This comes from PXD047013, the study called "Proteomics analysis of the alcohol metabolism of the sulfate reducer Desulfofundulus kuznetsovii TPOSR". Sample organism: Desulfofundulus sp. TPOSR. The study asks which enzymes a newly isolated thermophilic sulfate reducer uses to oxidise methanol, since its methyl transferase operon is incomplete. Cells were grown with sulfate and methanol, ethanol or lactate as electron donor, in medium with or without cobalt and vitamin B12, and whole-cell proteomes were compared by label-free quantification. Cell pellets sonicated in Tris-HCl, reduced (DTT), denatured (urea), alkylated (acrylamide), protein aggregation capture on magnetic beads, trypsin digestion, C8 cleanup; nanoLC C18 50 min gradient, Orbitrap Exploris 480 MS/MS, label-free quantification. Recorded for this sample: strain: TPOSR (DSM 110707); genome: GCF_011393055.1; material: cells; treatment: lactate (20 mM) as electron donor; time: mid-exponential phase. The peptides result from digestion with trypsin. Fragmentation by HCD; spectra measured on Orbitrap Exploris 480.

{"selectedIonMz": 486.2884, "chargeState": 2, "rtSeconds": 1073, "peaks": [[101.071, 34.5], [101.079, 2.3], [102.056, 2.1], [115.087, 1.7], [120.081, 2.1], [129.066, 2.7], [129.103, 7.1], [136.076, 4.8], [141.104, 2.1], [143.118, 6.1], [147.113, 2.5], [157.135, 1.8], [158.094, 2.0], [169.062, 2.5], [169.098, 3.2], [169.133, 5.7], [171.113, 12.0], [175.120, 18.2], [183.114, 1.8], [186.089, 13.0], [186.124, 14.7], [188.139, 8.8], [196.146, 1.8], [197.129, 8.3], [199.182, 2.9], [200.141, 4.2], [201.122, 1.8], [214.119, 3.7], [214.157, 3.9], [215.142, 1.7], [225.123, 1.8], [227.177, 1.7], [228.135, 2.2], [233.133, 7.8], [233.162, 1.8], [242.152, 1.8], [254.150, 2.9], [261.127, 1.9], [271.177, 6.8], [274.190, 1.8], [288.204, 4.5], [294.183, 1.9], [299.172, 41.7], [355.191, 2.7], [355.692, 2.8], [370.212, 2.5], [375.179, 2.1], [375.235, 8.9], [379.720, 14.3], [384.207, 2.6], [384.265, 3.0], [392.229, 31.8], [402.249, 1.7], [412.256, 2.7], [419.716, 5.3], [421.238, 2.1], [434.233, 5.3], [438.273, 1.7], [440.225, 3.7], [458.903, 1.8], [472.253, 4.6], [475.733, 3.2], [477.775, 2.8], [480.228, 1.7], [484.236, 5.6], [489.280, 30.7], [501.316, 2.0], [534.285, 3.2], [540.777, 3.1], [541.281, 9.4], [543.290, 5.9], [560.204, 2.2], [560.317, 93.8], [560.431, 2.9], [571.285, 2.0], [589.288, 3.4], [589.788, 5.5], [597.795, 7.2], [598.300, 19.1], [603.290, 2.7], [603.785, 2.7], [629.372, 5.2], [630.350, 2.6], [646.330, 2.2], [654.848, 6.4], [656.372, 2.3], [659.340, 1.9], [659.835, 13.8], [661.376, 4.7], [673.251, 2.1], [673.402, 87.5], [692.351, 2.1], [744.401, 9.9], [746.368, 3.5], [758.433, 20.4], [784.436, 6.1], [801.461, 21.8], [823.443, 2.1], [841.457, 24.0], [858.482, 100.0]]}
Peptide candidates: {"IGQLANSIR": "99%"}
Modifications: none
Error: +6.4 ppm
Bond coverage: 8 of 8
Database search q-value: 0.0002
Source protein: Phenylalanine--tRNA ligase alpha subunit (pheS, A0A1M6F6U9)
Position in protein: 57-65
Precursor neutral mass: 970.562 Da
Peak labels: 101.071 (Q immonium) | 143.118 (a2) | 158.094 (y1-NH3) | 171.113 (b2) | 175.120 (y1) | 183.114 (int. SI-H2O) | 186.089 (int. GQ) | 201.122 (int. SI) | 214.157 (int. QL-CO) | 242.152 (int. QL) | 271.177 (a3) | 288.204 (y2) | 299.172 (b3) | 370.212 (int. GQLA) | 375.235 (y3) | 384.265 (a4) | 392.229 (y7-H2O 2+) | 412.256 (b4) | 472.253 (y4-NH3) | 477.775 (precursor-NH3 2+) | 489.280 (y4) | 543.290 (y5-NH3) | 560.317 (y5) | 656.372 (y6-NH3) | 673.402 (y6) | 784.436 (y7-NH3) | 801.461 (y7) | 841.457 (y8-NH3) | 858.482 (y8)